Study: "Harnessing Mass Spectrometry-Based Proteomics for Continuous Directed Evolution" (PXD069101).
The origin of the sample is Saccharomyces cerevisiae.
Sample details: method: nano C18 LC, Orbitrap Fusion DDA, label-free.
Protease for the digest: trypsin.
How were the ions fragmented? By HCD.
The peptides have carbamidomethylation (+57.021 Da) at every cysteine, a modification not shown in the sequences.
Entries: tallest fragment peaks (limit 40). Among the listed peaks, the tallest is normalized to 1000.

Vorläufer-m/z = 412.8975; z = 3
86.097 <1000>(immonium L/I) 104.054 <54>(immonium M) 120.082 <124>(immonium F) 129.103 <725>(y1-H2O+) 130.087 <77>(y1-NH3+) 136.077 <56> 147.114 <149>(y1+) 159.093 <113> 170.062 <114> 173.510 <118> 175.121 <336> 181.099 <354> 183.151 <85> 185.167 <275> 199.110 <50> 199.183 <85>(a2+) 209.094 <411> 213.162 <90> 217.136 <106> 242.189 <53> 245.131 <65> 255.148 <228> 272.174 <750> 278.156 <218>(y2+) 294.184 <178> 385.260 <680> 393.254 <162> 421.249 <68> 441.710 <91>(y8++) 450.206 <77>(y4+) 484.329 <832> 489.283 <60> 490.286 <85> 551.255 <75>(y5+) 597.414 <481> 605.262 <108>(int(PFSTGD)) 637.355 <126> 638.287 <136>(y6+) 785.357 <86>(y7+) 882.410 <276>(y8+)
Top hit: ILKPFSTGDMK, 99%
Mods: none
Elemental formula: C56H93N13O16S
Calculated mass: 1235.6584 Da
Precursor mass error: +9.9 ppm
Source protein: D-3-phosphoglycerate dehydrogenase 1 (SER3, P40054)
Neutral mass: 1235.671 Da
Order taken from the database: I1-K3, G8-D9